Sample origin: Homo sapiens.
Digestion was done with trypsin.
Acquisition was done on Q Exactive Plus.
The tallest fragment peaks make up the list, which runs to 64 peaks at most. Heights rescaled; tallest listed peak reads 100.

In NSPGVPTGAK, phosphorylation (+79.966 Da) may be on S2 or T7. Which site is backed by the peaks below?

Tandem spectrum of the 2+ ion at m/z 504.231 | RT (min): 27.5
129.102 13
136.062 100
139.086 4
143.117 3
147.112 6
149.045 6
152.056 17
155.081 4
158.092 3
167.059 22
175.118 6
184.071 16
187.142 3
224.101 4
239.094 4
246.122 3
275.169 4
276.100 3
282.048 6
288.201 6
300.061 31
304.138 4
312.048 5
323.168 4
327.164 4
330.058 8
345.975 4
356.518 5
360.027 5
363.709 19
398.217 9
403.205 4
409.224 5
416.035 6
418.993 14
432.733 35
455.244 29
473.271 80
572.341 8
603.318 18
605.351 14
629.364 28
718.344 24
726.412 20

Placement on S2 fits y5 at 473.271, y7 at 629.364 and y8 at 726.412; placement on T7 does not. Assigned site S2: NS(ph)PGVPTGAK.

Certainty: very strong
Fragment annotation:
- y1-H2O, 129.102
- y1, 147.112
- b2-H3PO4, 184.071
- y3, 275.169
- b2, 282.048
- int. PTGA, 327.164
- y8++, 363.709
- y9-H3PO4++, 398.217
- precursor-H3PO4++, 455.244
- y5, 473.271
- y6, 572.341
- y7, 629.364
- y8, 726.412